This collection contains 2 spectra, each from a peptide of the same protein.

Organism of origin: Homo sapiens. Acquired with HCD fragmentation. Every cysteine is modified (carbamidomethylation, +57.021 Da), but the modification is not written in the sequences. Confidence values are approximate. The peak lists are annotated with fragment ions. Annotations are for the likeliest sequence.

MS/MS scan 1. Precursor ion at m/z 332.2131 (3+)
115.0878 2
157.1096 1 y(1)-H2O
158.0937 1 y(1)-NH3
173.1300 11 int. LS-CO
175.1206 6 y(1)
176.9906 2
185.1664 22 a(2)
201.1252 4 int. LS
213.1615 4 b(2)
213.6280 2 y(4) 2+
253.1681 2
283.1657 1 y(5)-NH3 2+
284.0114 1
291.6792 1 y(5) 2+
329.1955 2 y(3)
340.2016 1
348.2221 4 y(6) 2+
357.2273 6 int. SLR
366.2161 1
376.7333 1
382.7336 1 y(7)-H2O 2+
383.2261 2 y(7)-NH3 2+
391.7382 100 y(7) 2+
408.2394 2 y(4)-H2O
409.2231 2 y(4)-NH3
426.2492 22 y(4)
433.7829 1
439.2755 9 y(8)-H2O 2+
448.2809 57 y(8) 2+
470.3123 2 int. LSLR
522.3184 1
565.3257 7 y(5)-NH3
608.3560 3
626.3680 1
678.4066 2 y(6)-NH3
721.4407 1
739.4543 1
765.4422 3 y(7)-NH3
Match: VLSLRPPGR
ID confidence: 0.99

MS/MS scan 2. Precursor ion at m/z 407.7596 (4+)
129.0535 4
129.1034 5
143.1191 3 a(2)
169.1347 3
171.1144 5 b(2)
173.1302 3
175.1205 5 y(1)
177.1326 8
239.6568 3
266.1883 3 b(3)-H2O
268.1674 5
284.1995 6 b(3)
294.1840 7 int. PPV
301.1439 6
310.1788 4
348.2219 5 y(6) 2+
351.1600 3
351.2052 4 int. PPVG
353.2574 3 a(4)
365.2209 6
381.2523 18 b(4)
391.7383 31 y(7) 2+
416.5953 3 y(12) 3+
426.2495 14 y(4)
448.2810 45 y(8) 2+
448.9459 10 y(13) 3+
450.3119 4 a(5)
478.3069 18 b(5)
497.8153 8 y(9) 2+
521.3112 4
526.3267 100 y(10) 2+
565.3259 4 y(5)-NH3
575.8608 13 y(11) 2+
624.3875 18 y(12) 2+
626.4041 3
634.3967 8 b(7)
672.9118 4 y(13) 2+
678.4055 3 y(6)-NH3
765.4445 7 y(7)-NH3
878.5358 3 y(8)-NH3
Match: VALPPVGVLSLRPPGR
ID confidence: 0.99

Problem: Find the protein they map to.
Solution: Tuberoinfundibular peptide of 39 residues (PTH2, Q96A98).

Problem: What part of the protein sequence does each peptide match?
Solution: VALPPVGVLSLRPPGR (34-49), VLSLRPPGR (41-49).

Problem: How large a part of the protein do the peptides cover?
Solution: The protein has 100 residues and they cover 16 of them (16%).